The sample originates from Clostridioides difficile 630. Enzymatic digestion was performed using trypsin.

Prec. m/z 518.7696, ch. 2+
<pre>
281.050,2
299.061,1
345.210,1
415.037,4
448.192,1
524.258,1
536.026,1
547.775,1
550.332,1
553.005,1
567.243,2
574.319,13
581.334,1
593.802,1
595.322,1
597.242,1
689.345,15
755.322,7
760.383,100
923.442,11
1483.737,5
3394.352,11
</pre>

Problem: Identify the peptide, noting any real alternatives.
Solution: LYADTQPTK - very strong, 99%

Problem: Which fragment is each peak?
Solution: 760.38: y7 | 689.35: y6 | 574.32: y5 | 923.44: y8 | 345.21: y3